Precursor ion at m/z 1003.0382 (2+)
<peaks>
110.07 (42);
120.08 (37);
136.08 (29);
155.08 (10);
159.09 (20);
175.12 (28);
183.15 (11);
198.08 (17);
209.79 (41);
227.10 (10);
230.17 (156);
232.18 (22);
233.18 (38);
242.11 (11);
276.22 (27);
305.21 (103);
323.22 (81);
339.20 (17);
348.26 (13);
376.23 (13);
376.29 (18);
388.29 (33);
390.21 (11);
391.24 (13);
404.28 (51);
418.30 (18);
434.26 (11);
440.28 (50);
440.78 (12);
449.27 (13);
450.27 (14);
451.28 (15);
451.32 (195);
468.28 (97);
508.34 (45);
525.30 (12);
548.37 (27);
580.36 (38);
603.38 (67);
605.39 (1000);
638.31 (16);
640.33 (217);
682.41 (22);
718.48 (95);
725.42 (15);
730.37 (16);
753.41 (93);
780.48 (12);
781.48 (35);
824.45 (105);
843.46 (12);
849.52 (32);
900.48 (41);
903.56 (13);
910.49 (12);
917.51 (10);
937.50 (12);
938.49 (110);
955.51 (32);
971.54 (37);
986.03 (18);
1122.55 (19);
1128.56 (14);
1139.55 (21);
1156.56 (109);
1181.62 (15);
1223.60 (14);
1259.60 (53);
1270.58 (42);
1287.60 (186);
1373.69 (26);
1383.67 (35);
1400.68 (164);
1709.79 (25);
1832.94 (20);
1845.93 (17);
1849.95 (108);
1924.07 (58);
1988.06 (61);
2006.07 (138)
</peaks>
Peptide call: [+304.2071]-YGDLANW[+31.9898]MIPGK[+304.2071] - 0.90
Mods: a TMTpro tag on the N-terminus, dioxidation on W7 and a TMTpro tag on K12; Elemental formula: C79[13C]14H143N17[15N]4O25S; Precursor mass error: -0.9 ppm; Bond coverage: 11 of 11; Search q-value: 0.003; Measured neutral mass: 2004.062 Da; Order not fixed by the main ion series: none
Peak assignments:
136.08  Y immonium
155.08  internal PG
159.09  W immonium
305.21  tag ion
440.28  a(1)
451.32  y(1)
468.28  b(1)
508.34  y(2)
525.30  b(2)
605.39  y(3)
640.33  b(3)
718.48  y(4)
725.42  a(4)
753.41  b(4)
824.45  b(5)
849.52  y(5)
910.49  a(6)
938.49  b(6)
1128.56  a(7)
1156.56  b(7)
1181.62  y(7)
1259.60  a(8)
1270.58  b(8)-NH3
1287.60  b(8)
1400.68  b(9)

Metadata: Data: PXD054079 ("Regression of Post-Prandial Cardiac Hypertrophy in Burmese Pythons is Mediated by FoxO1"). Sample organism: Python bivittatus. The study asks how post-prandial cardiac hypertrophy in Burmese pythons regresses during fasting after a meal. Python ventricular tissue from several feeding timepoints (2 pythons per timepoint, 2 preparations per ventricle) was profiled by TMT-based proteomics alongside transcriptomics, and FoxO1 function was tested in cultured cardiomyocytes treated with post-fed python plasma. Conditions of this sample: material: heart ventricle tissue; mixed: pooled feeding timepoints (TMT multiplex). Proteolysis: trypsin. Acquisition was done on Q Exactive HF-X. Charge deconvolution was applied to those fragments whose charge was readable.